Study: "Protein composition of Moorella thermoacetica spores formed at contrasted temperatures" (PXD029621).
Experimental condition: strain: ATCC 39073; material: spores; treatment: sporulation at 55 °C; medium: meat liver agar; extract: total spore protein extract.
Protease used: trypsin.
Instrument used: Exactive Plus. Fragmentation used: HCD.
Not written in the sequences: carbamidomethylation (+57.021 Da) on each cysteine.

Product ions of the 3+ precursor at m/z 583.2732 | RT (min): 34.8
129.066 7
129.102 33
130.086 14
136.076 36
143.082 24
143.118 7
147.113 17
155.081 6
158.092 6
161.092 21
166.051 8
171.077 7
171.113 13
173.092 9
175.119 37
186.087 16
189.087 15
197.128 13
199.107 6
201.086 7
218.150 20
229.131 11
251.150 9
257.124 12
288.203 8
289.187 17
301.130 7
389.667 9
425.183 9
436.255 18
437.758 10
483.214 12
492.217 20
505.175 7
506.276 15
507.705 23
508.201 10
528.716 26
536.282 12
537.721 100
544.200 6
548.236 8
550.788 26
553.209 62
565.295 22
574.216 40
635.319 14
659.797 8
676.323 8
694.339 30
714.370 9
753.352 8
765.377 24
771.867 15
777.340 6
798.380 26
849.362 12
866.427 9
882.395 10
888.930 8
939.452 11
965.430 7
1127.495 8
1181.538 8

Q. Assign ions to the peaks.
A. 147.113 is y1 | 218.150 is y2 | 289.187 is y3 | 436.255 is y4 | 565.295 is y5 | 694.339 is y6 | 765.377 is y7 | 866.427 is y8 | 1181.538 is y11 | 659.797 is y12++ | 189.087 is b2 | 753.352 is b7 | 882.395 is b8 | 129.102 is y1-H2O | 130.086 is y1-NH3 | 676.323 is y6-H2O | 171.077 is b2-H2O | 965.430 is b9-H2O | 161.092 is a2

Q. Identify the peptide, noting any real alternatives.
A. STQLHADETAEEFAAK (prob. 99%)

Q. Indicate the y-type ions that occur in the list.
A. y1, y2, y3, y4, y5, y6, y7, y8, y11 and y12.

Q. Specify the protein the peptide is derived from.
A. Radical SAM (Moth_1786, Q2RHK2), residues 411 to 426; it is shared, with other genes numbering 1.